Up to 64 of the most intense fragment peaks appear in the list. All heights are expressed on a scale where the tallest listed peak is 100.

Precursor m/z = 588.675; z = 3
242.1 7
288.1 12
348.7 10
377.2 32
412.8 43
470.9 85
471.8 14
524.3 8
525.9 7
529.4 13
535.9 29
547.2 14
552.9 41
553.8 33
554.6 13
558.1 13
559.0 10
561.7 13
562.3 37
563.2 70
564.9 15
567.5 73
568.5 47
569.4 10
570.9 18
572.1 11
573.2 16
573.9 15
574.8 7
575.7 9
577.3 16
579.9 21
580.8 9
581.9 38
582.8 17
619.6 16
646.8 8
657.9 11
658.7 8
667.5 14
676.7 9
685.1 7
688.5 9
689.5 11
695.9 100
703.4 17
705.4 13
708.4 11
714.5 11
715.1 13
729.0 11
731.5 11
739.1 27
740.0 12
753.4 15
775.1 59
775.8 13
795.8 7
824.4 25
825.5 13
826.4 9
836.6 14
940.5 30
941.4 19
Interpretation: [+57.0215]-RALIAGGGAPEIELALR
Confidence in the match: 80%
What each peak is: [(288.1, "y2+"), (348.7, "b7++"), (377.2, "b8++"), (412.8, "b9++"), (470.9, "y8++"), (563.2, "y11++"), (646.8, "b13++"), (703.4, "b14++"), (714.5, "y6+"), (739.1, "b15++"), (753.4, "b8+"), (775.8, "y16++"), (795.8, "b16++"), (824.4, "b9+"), (825.5, "b9+ 13C"), (940.5, "y8+"), (941.4, "y8+ 13C")]

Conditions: Digestion was done with trypsin. Peptides were fragmented with CID. MS2 resolution: low (0.5 m/z tolerance).